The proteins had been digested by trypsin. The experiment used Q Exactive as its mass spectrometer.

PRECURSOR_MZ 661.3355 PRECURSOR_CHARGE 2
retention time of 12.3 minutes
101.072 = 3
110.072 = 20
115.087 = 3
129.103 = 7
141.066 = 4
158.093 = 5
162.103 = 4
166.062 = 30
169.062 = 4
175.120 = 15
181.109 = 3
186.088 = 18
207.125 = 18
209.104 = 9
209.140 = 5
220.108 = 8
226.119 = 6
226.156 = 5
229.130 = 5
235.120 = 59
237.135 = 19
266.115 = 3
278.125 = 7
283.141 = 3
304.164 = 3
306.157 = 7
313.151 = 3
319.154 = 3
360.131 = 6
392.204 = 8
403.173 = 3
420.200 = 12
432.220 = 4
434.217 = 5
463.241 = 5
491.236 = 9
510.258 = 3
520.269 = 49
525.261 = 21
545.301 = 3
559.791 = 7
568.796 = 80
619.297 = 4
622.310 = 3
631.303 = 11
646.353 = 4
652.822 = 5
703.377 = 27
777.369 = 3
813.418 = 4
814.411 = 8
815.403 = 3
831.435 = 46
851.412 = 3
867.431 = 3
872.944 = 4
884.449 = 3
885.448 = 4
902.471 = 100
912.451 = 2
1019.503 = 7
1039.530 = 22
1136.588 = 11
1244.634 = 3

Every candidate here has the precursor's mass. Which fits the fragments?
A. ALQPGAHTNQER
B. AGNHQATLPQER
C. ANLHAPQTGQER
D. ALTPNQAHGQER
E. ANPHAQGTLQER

Final answer: E, ANPHAQGTLQER. Tally of matched b and y ions: 3 for A, 3 for B, 7 for C, 3 for D and 18 for E.

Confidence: 0.99
Interpreted peaks: 175.120 is y1, 304.164 is y2, 432.220 is y3, 545.301 is y4, 646.353 is y5, 703.377 is y6, 831.435 is y7, 902.471 is y8, 1039.530 is y9, 520.269 is y9²⁺, 1136.588 is y10, 568.796 is y10²⁺, 186.088 is b2, 283.141 is b3, 420.200 is b4, 491.236 is b5, 619.297 is b6, 777.369 is b8, 813.418 is y7-H2O, 814.411 is y7-NH3, 885.448 is y8-NH3, 559.791 is y10-H2O²⁺, 169.062 is b2-NH3, 266.115 is b3-NH3, 403.173 is b4-NH3, 158.093 is a2, 392.204 is a4, 463.241 is a5, 652.822 is prec-NH3²⁺, 181.109 is internal HA-CO, 207.125 is internal PH-CO, 209.104 is internal HA, 235.120 is internal PH, 306.157 is internal PHA, 434.217 is internal PHAQ, 101.072 is Imm-Q, 110.072 is Imm-H